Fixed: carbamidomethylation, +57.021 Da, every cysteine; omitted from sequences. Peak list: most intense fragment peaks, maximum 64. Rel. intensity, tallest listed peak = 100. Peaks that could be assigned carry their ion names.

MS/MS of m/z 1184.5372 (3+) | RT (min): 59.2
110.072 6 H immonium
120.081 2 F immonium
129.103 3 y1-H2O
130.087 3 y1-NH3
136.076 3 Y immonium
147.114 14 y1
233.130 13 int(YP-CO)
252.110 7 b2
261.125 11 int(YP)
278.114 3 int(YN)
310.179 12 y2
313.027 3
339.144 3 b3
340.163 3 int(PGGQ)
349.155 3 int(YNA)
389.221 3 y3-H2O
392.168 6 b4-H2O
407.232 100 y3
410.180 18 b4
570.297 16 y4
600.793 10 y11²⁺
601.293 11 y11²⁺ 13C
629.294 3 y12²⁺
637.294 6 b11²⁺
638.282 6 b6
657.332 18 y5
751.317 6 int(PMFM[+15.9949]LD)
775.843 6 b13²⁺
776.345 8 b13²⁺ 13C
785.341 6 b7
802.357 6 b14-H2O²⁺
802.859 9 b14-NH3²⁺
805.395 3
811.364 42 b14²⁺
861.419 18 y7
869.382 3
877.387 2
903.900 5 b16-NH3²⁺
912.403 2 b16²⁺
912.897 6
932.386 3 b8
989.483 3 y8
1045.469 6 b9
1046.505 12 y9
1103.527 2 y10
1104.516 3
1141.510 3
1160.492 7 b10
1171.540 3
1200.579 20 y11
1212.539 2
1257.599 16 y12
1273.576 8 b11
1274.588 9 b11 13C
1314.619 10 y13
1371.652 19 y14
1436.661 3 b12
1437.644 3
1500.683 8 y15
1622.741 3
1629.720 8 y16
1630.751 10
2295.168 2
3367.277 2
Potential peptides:
- HNSAPMFM[+15.9949]LDLYNAMAVEEGGGPGGQGFSYPYK (prob. 99%)
PTMs: oxidation on M8
Precursor mass error: +7.5 ppm
Bond coverage: 28 of 32
Observed mass: 3550.590 Da
Residues the ladder does not order: H1-N2, P5-M6, M15-A16, G27-F28

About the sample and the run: Sample origin: Homo sapiens. Protease for the digest: trypsin. These are HCD spectra.